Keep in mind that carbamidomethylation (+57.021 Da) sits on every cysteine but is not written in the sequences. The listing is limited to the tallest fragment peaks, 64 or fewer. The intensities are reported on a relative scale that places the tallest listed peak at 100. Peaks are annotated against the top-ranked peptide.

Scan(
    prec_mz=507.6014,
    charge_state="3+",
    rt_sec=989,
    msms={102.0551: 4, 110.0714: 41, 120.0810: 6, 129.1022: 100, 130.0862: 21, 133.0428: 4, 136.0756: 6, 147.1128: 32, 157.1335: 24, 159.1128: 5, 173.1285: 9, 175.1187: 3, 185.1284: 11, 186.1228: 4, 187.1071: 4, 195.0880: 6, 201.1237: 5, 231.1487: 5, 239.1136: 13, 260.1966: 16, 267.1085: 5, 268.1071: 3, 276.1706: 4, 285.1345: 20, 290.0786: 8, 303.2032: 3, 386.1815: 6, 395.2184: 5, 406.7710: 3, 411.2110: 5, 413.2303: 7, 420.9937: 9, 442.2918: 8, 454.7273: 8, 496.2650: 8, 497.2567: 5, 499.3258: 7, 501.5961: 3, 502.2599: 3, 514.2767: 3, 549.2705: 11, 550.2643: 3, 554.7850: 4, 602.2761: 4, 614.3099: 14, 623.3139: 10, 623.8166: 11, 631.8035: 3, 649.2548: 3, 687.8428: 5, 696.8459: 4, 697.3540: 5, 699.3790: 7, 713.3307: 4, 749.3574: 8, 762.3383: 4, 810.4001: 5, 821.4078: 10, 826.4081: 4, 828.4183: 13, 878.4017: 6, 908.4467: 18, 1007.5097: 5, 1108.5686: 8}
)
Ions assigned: {"imm(E)": 102.0551, "imm(H)": 110.0714, "imm(F)": 120.0810, "y1-H2O": 129.1022, "y1-NH3": 130.0862, "imm(C(cam))": 133.0428, "y1": 147.1128, "VS-CO internal": 159.1128, "TV-CO internal": 173.1285, "VS internal": 187.1071, "TV internal": 201.1237, "HT internal": 239.1136, "y2": 260.1966, "b2": 276.1706, "FH internal": 285.1345, "CE internal": 290.0786, "FHT internal": 386.1815, "b3-H2O": 395.2184, "y7++": 411.2110, "b3": 413.2303, "y8++": 454.7273, "b4-H2O": 496.2650, "b4-NH3": 497.2567, "prec-H2O+++": 501.5961, "b4": 514.2767, "y4": 549.2705, "y10++": 554.7850, "y11-H2O++": 614.3099, "y11++": 623.3139, "y11++ isotope": 623.8166, "b12++": 687.8428, "y12++": 696.8459, "y12++ isotope": 697.3540, "y7": 821.4078, "b8-H2O": 826.4081, "y8": 908.4467, "y9": 1007.5097, "y10": 1108.5686}
Proposed peptide: KFHTVSGSKCEIK (firm)
Modifications: only the fixed ones; Formula: C66H109N19O20S; Precursor mass error: +0.4 ppm; Source protein: Heterogeneous nuclear ribonucleoprotein A/B (HNRNPAB, Q99729); Observed mass: 1519.782 Da; Residues whose order the peaks leave open: G7-K9, C10-E11

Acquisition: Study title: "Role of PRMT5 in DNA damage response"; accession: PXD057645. The material is from Homo sapiens. Protein digestion was performed with trypsin. Spectra were acquired by HCD fragmentation; the instrument was Orbitrap Exploris 240.